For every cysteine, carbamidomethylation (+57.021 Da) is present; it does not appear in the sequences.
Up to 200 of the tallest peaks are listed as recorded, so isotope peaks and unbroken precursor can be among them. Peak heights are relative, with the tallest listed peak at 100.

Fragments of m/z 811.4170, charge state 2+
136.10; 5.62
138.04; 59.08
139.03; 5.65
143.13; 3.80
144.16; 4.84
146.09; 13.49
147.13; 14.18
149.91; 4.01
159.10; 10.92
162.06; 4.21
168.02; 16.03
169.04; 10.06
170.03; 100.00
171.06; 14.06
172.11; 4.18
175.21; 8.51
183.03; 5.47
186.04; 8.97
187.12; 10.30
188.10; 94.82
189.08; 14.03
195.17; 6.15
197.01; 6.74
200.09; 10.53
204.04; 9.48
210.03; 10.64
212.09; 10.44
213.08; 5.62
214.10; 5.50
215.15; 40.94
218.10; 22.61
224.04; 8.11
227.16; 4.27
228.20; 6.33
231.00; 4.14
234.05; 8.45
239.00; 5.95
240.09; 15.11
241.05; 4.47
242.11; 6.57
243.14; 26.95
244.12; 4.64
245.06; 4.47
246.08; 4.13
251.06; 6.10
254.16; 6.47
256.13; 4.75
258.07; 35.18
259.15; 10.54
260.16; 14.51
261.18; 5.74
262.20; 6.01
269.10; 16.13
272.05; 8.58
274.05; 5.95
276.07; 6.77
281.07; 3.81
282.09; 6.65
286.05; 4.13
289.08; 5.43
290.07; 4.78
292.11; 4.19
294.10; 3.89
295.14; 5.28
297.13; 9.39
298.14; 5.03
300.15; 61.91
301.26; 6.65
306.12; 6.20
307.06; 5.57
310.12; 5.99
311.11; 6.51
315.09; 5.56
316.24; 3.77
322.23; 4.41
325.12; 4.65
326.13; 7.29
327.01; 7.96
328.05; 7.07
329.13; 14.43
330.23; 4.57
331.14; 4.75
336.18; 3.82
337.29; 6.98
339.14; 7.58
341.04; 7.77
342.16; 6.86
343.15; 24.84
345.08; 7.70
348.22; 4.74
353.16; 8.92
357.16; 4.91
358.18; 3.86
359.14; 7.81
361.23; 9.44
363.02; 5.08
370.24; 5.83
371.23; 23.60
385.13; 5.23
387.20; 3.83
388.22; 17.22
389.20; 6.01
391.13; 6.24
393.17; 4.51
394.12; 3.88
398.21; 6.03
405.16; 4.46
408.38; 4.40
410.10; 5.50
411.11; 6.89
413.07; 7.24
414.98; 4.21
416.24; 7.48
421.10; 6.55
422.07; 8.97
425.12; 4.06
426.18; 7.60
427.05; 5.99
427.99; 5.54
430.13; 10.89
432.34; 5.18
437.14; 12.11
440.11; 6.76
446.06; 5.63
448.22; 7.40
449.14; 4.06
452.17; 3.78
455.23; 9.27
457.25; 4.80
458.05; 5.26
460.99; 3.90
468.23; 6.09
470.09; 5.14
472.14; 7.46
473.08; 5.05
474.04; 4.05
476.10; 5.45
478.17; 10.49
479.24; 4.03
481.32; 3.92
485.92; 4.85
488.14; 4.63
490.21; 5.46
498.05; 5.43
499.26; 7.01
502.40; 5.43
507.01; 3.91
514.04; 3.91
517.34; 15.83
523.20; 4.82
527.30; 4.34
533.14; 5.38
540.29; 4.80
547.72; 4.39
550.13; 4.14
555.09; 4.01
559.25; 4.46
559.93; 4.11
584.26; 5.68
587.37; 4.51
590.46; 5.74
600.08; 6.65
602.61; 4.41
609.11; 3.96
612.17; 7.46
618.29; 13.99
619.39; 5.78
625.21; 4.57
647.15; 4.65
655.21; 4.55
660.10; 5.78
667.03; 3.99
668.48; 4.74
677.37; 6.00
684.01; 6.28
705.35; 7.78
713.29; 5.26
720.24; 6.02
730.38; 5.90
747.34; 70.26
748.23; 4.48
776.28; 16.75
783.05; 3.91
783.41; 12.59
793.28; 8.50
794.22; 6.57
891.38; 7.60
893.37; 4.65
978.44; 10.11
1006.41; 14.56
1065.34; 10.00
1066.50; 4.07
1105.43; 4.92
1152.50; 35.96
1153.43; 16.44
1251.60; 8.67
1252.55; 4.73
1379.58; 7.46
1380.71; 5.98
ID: IEGAVSSSDASTEKLK
ID confidence: 99%
Mods: none | Matched intensity: 21% | Cleavages seen: 11 of 15 | Source protein: Ribose-5-phosphate isomerase A (rpiA, P0A7Z2) | Position in protein: 46-61 | Specificity: one end was not made by the enzyme | Order not fixed by the main ion series: I1-E2, S8-A10
Annotated peaks: 147.13 [y1 +K] | 260.16 [y2 +L] | 388.22 [y3 +K] | 517.34 [y4 +E] | 618.29 [y5 +T] | 705.35 [y6 +S] | 978.44 [y9 +SDA] | 1152.50 [y11 +SS] | 1251.60 [y12 +V] | 243.14 [b2 +IE] | 300.15 [b3 +G] | 371.23 [b4 +A] | 1105.43 [b12] | 370.24 [y3-H2O] | 282.09 [b3-H2O] | 353.16 [b4-H2O] | 713.29 [b8-H2O] | 215.15 [a2] | 272.05 [a3] | 343.15 [a4] | 389.20 [y3 13C] | 619.39 [y5 13C] | 1153.43 [y11 13C] | 1252.55 [y12 13C]

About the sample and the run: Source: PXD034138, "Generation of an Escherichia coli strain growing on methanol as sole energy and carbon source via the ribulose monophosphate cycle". Organism(s): Escherichia coli. Conditions of this sample: material: cells. The peptides result from digestion with trypsin. Data acquired on Orbitrap Fusion Lumos. The fragment scans are low resolution (about ±0.5 m/z).